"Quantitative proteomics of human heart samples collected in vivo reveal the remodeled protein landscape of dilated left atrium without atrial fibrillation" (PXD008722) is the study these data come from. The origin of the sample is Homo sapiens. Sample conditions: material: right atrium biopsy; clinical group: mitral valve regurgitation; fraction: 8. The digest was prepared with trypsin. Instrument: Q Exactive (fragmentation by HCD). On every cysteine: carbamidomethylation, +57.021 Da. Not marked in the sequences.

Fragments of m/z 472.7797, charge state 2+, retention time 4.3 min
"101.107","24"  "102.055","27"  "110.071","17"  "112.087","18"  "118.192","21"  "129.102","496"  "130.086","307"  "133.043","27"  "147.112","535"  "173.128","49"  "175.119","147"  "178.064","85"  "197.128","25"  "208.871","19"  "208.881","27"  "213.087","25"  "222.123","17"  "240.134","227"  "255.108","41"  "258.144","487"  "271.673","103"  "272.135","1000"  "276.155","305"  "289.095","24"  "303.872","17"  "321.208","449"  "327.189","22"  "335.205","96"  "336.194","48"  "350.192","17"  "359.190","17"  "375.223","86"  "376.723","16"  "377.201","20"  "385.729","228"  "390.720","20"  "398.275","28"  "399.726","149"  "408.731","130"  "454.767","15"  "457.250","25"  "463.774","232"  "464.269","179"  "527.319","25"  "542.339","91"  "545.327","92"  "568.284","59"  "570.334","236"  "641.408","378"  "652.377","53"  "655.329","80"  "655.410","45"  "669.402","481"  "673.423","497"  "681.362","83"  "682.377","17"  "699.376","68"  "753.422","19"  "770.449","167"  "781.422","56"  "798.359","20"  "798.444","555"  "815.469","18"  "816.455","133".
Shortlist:
1) RDKGLVEK	0.99
Mods: none
Chemical formula: C40H73N13O13
Bonds covered: 6 of 7
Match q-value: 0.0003
Source protein: Trifunctional enzyme subunit alpha, mitochondrial (HADHA, P40939)
Residues: 260-267
Species: Homo sapiens
Residues whose order the peaks leave open: R1-D2
Fragment assignments: 147.112 = y1; 276.155 = y2; 375.223 = y3; 545.327 = y5; 673.423 = y6; 272.135 = b2; 457.250 = b4; 570.334 = b5; 669.402 = b6; 335.205 = b6^2; 798.444 = b7; 399.726 = b7^2; 129.102 = y1-H2O; 130.086 = y1-NH3; 258.144 = y2-H2O; 527.319 = y5-H2O; 655.410 = y6-H2O; 255.108 = b2-NH3; 652.377 = b6-NH3; 781.422 = b7-NH3; 390.720 = b7-H2O^2; 542.339 = a5; 641.408 = a6; 770.449 = a7; 463.774 = prec-H2O^2; 464.269 = prec-NH3^2; 398.275 = internal KGLV; 101.107 = Imm-K; 102.055 = Imm-E; 112.087 = Imm-R-NH3